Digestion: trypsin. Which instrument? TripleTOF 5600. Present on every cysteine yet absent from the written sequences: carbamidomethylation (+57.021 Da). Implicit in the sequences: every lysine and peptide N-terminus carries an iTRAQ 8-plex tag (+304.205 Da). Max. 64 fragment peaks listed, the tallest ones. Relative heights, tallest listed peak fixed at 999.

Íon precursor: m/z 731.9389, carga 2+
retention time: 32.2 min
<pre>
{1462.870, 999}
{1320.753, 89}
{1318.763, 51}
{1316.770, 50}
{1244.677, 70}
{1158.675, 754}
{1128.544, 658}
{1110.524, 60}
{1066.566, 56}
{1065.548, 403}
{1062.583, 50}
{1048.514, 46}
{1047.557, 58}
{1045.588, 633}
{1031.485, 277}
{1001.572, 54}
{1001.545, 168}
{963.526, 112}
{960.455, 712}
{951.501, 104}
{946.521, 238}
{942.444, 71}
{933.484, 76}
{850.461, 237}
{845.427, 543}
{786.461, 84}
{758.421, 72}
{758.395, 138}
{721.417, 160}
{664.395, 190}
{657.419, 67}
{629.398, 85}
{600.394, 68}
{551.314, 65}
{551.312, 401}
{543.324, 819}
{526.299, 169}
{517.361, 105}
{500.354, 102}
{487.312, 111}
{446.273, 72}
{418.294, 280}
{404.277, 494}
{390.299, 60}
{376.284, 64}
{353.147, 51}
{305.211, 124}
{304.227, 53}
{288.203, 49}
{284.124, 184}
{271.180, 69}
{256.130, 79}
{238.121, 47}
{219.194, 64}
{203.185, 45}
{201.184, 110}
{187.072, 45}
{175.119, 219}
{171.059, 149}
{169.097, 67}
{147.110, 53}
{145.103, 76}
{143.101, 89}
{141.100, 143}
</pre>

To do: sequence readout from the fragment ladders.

For the precursor at m/z 731.9389 in charge state 2+, the neutral mass is 1461.863 Da.

Start at 19.018 (water plus a proton) and follow the y series from the C-terminus:
y1 175.119: +156.101 = R
y2 288.203: +113.084 = L/I
y4 500.354: +212.151 = possibly L/I + V
y5 629.398: +129.044 = E
y? 946.521: +317.123 = possibly M + W
y? 1045.588: +99.067 = V
Intact peptide (MH+) less the final y ion: 417.28 = L/I with the terminal +304.21

In the b series, reading runs from the N-terminus and begins at a proton (1.007):
b1 418.294: +417.287 = L/I with the terminal +304.21
b2 517.361: +99.067 = V
b? 963.526: +446.165 = a gap (residues unknown)
b? 1062.583: +99.057 = V
Gap from the last b ion to MH+ - H2O: 382.28 = a gap (residues unknown)

Joining the ladders at b 1062.583 and y 288.203: 113.09 = L/I

Putting the steps together: LV(317.123 Da)EVLLR. This is not a full sequence. I and L are not distinguished.

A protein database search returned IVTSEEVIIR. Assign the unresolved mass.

The gap of 317.123 is TSE, calculated 317.122.
The peptide's calculated mass is 1461.871 Da.

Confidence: 99%
Assignments: {"y1 +R": 175.119, "y2 +I": 288.203, "y4 +VI": 500.354, "y5 +E": 629.398, "y8 +TSE": 946.521, "y9 +V": 1045.588, "b1 +I": 418.294, "b2 +V": 517.361, "b6": 963.526, "b7 +V": 1062.583, "y2-17": 271.180, "b3-18": 600.394, "a1": 390.299, "parent": 1462.870, "cleaved tag": 305.211}